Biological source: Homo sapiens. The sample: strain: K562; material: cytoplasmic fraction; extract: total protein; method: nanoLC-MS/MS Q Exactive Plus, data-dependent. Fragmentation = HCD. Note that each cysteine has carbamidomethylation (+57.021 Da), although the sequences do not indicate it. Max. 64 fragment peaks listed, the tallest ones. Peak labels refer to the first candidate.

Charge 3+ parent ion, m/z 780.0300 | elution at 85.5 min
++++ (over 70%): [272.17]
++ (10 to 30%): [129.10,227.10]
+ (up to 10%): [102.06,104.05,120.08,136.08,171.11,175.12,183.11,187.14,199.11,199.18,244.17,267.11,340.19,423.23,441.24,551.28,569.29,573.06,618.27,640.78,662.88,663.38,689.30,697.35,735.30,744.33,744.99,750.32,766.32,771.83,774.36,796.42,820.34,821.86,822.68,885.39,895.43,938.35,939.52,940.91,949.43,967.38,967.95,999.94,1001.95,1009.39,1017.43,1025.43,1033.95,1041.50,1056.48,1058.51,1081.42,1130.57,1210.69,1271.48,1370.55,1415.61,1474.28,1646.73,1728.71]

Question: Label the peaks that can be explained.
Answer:
* 175.12 = y1 +R
* 272.17 = y2 +P
* 618.27 = y5 +ACD
* 689.30 = y6 +A
* 820.34 = y7 +M
* 967.38 = y8 +M[Oxidation]
* 1081.42 = y9 +N
* 640.78 = y11^2+ +AK
* 771.83 = y13^2+ +FD
* 885.39 = y15^2+ +QV
* 949.43 = y16^2+ +Q
* 999.94 = y17^2+ +T
* 1056.48 = y18^2+ +L
* 227.10 = b2 +PE
* 340.19 = b3 +L
* 441.24 = b4 +T
* 569.29 = b5 +Q
* 697.35 = b6 +Q
* 796.42 = b7 +V
* 1058.51 = b9 +FD
* 1033.95 = b18^2+
* 1017.43 = y9-CH4SO
* 940.91 = y16-NH3^2+
* 967.95 = y17-CH4SO^2+
* 423.23 = b4-H2O
* 551.28 = b5-H2O
* 1025.43 = b18-NH3^2+
* 199.11 = a2
* 102.06 = Imm-E
* 104.05 = Imm-M
* 120.08 = Imm-F

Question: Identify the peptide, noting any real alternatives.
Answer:
* PELTQQVFDAKNM[Oxidation]MAACDPR: very likely

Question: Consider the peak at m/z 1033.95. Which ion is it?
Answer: The identity of the m/z 1033.95 peak is b18^2+: the first 18 residues (PELTQQVFDAKNMMAACD), charge 2+.

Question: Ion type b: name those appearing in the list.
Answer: b2, b3, b4, b5, b6, b7, b9 and b18.

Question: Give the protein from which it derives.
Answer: Tubulin beta chain (TUBB, P07437), residues 287 to 306.

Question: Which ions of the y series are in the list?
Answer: y1, y2, y5, y6, y7, y8, y9, y11, y13, y15, y16, y17 and y18.